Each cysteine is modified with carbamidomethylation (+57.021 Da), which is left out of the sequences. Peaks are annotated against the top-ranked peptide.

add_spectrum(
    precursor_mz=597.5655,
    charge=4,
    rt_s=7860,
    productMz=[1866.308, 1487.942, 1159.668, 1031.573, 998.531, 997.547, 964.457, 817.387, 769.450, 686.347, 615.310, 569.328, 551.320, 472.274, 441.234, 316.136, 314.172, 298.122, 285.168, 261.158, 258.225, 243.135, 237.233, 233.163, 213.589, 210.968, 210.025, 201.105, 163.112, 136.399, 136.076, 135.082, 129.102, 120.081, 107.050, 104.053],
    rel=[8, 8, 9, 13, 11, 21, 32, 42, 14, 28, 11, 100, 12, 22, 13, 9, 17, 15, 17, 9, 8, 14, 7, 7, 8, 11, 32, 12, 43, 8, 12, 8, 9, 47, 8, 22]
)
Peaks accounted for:
mz,ion
472.27,y4
569.33,y5
285.17,y5²⁺
769.45,y7
997.55,y9
615.31,b7
686.35,b8
817.39,b9
964.46,b10
129.10,y1-H2O
551.32,y5-H2O
135.08,b3-H2O²⁺
233.16,int(FL-CO)
243.14,int(LE)
261.16,int(FL)
314.17,int(LEA)
104.05,imm(M)
120.08,imm(F)
Putative IDs: {"KGTEAAGAMFLEAIPMSIPPEVK": "90%"}
Formula: C107H175N25O32S2
Theoretical neutral mass: 2386.2276 Da
Mass error: +2.2 ppm
Protein: Alpha-1-antitrypsin (SERPINA1, P01009)
Location: 367-389
Organism: Homo sapiens
Peptide ends: one end was not made by the enzyme
Stretches of unproven order: K1-G7, L11-I14, P15-M16, S17-I18, P20-K23

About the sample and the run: The sample is from Homo sapiens. Sample details: strain: Huh7.5; material: hepatoma cells; treatment: transfected with eYFP-ATZ; extract: GFP-Trap pull-down of eYFP-ATZ. The proteins had been digested by trypsin. The method of fragmentation was HCD.